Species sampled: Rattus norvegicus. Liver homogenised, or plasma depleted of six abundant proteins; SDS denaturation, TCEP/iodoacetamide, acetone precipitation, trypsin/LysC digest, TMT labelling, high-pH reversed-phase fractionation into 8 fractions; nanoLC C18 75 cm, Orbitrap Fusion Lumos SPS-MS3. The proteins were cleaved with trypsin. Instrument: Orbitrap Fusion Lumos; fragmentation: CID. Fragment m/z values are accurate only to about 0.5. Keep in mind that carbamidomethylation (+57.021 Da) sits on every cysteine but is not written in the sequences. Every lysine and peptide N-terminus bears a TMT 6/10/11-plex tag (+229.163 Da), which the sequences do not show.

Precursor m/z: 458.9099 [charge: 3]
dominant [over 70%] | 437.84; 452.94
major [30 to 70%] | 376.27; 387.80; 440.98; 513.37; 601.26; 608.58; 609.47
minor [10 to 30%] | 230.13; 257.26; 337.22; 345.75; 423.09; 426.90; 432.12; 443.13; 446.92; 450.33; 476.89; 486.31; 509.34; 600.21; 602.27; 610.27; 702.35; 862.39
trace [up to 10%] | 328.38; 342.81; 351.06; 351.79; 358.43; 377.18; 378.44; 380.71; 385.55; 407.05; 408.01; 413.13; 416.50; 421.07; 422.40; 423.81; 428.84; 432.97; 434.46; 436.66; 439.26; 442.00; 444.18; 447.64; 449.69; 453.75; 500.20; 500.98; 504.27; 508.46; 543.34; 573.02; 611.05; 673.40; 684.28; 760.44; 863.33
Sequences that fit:
* QQDTCHK (confidence 99%)
Mods: only the fixed ones; Precursor error: -3.5 ppm; Intensity explained: 43%; Bonds covered: 6 of 6; Protein match: Microtubule-actin cross-linking factor 1 (Macf1, D3ZHV2); Protein positions: 1548-1554; Precursor neutral mass: 1373.708 Da
Annotated peaks:
- y2²⁺, 257.26
- y3²⁺, 337.22
- b4²⁺, 351.79
- y1, 376.27
- y1 iso1, 377.18
- y4²⁺, 387.80
- b5²⁺, 432.12
- precursor-H2O³⁺, 452.94
- b2, 486.31
- y6²⁺, 509.34
- y2, 513.37
- b3, 601.26
- b3 iso1, 602.27
- y3, 673.40
- b4, 702.35
- b5, 862.39
- b5 iso1, 863.33